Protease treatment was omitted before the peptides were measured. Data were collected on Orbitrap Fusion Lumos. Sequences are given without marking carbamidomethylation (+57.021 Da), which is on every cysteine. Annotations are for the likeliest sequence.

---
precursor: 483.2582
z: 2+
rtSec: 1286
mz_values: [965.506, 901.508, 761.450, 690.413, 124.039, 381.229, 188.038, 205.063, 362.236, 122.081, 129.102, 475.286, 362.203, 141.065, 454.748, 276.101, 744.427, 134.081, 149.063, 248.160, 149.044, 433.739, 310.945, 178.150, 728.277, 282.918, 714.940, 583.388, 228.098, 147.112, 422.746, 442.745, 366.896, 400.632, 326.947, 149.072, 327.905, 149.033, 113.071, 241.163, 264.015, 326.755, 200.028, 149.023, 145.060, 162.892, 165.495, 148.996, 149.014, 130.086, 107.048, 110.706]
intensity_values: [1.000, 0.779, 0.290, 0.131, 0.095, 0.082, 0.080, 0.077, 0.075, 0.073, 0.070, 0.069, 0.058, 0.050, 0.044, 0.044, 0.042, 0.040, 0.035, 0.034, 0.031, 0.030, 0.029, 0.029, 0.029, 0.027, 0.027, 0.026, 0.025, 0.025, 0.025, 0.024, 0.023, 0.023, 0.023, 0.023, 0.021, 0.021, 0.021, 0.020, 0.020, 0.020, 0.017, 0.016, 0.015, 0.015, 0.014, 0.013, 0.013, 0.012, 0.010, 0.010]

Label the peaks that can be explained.
mz,ion
147.112,y1
248.160,y2
362.203,y3
475.286,y4
690.413,y6
761.450,y7
381.229,y7²⁺
454.748,y8²⁺
205.063,b2
276.101,b3
129.102,y1-H2O
130.086,y1-NH3
744.427,y7-NH3
422.746,y8-CH4SO²⁺
141.065,b2-CH4SO
965.506,p

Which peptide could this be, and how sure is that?
- GM[Oxidation]ASKINTK (very high, 99%)

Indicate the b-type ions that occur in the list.
b2 and b3.

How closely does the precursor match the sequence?
That is an error of +0.7 ppm, since the calculated m/z is 483.2579.

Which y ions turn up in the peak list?
y1, y2, y3, y4, y6, y7 and y8.